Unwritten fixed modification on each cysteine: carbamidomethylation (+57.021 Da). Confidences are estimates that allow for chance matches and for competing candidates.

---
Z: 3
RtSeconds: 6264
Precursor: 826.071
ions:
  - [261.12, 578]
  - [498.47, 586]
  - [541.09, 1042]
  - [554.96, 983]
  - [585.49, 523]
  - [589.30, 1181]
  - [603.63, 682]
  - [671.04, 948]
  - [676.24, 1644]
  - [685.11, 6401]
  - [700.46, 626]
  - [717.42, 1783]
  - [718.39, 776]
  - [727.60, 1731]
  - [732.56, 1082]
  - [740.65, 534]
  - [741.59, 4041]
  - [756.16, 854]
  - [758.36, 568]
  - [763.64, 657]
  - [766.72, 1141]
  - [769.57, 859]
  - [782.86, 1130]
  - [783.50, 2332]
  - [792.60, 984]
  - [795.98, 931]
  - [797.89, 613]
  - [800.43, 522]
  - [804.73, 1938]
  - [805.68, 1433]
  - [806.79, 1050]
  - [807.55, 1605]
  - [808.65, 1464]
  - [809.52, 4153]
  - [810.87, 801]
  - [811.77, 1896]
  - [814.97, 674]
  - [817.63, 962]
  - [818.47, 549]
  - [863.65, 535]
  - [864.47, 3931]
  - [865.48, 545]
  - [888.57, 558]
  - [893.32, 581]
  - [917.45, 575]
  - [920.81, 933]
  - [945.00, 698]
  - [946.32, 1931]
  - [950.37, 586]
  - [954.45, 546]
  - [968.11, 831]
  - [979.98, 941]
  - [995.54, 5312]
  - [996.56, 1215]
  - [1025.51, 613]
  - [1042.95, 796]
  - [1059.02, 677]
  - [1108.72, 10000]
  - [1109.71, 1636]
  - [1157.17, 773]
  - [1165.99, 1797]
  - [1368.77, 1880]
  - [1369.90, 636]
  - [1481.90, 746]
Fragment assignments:
y2 +NK 261.12
y5 +DNV 589.30
y6 +Q 717.42
y7 +F 864.47
y8 +M 995.54
y8++ 498.47
y12++ 766.72
y16++ 946.32
b5 585.49
b8 +SES 888.57
b11++ +GYP 603.63
b13 +YI 1481.90
b13++ 741.59
b18++ 1059.02
b20++ +VN 1165.99
y6-NH3 700.46
b7-H2O 783.50
b13-H2O++ 732.56
b14-H2O++ 797.89
b10++ or y9++ 554.96
y11++ or b12++ 685.11
y11 or b12 1368.77
y6 M+1 718.39
y7 M+1 865.48
y8 M+1 996.56
Sequence: LAMLRSESGYPYIMFQDNVNK
Posterior probability: 65%
Other possibilities: LAMIRSESGYPYIMFQDNVNK - 35%
Observed mass: 2475.191 Da

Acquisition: Sample species: Bacillus subtilis subsp. subtilis str. 168. Experimental condition: strain: 168 trp+; material: cells; extract: Lys-C digest; method: LTQ Orbitrap Elite, CID. Fragmented by CID. MS2 resolution: low (0.5 m/z tolerance).